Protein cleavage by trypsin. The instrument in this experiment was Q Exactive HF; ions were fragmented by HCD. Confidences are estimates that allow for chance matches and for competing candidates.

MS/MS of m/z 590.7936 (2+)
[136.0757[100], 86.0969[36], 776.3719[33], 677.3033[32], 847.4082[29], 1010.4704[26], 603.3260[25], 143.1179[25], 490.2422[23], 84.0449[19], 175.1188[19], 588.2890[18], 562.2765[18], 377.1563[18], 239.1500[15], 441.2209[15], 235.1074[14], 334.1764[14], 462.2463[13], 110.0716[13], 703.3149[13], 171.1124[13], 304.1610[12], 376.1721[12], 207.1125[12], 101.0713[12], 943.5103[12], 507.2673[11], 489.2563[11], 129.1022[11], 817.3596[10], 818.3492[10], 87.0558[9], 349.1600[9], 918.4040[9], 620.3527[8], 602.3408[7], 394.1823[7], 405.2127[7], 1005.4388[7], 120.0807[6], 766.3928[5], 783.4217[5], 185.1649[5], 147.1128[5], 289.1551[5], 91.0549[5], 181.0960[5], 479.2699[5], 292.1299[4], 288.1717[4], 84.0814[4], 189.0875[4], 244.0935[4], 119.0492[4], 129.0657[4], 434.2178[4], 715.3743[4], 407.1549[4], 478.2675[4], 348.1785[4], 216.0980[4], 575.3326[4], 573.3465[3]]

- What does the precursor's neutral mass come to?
  The calculation (m/z − 1.00728) × 2 returns 1179.573 Da.

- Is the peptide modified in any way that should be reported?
  Yes, the peptide is modified: carbamidomethylation on C8.

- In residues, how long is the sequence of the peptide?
  It contains 10 residues.

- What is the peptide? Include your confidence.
  AVYAVDQC(cam)VR
Confidence: firm

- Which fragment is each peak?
  - Y immonium, 136.0757
- y6, 776.3719
- y5, 677.3033
- y7, 847.4082
- y8, 1010.4704
- a2, 143.1179
- Q-NH3 immonium, 84.0449
- y1, 175.1188
- y4, 562.2765
- b3, 334.1764
- b2, 171.1124
- Q immonium, 101.0713
- b4, 405.2127
- y3, 434.2178
Probable second peptide in the scan: QGAHIIYQDTNNSTNDFHER (4+, m/z 590.77): y2 304.1610, b4 394.1823, y3 441.2209, b5 507.2673, y4 588.2890, b6 620.3527, y5 703.3149, y6 817.3596, y7 918.4040, y8 1005.4388